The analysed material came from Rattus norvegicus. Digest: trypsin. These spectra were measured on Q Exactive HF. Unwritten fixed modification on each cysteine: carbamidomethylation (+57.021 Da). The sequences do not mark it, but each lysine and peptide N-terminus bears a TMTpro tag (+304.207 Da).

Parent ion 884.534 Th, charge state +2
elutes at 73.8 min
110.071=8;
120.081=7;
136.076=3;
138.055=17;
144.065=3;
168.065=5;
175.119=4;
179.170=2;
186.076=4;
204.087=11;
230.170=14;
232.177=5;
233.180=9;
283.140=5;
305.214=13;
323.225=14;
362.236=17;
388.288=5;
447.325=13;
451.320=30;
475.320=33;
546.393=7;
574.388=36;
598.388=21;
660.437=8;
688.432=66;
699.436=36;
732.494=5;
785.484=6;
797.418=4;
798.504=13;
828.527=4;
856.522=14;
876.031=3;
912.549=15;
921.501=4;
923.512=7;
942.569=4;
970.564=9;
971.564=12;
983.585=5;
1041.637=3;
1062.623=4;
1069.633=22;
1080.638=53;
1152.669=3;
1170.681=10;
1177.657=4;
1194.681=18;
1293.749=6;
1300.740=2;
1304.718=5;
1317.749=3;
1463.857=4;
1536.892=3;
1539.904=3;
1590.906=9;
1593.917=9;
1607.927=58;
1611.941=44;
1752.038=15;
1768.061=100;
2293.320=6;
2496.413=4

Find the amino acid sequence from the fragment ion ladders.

The precursor m/z of 884.534 at charge 2+ translates to a neutral mass of 1767.053 Da.

y fragments, read from the C-terminus, starting with one water and one proton (19.018):
y1 451.320: +432.302 = K(+304.21)
y2 598.388: +147.068 = F
y3 699.436: +101.048 = T
y4 798.504: +99.068 = V
y5 912.549: +114.045 = N
y6 983.585: +71.036 = A
y7 1080.638: +97.053 = P
y8 1194.681: +114.043 = N
y9 1293.749: +99.068 = V
Gap from the last y ion to MH+: 474.31 = perhaps A + V, or G + L/I, after taking off the terminal +304.21 (order unknown)

Starting from a proton (1.007), the b series reads from the N-terminus:
b1 362.236: +361.229 = G with the terminal +304.21
b2 475.320: +113.084 = L/I
b3 574.388: +99.068 = V
b4 688.432: +114.044 = N
b5 785.484: +97.052 = P
b6 856.522: +71.038 = A
b7 970.564: +114.042 = N
b8 1069.633: +99.069 = V
b9 1170.681: +101.048 = T
b10 1317.749: +147.068 = F
Step from the last b ion to MH+ less water: 432.30 = K(+304.21)

The peptide assignment is GLVNPANVTFK, for which the calculated mass is 1767.054 Da. The mass differences alone cannot distinguish L from I.

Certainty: almost certain
What each peak is:
120.081 imm(F)
283.140 internal-NPA
305.214 cleaved tag
362.236 b1
447.325 a2
451.320 y1
475.320 b2
546.393 a3
574.388 b3
598.388 y2
660.437 a4
688.432 b4
699.436 y3
785.484 b5
798.504 y4
828.527 a6
856.522 b6
912.549 y5
942.569 a7
970.564 b7
983.585 y6
1041.637 a8
1062.623 y7-H2O
1069.633 b8
1080.638 y7
1152.669 b9-H2O
1170.681 b9
1177.657 y8-NH3
1194.681 y8
1293.749 y9
1317.749 b10
1768.061 precursor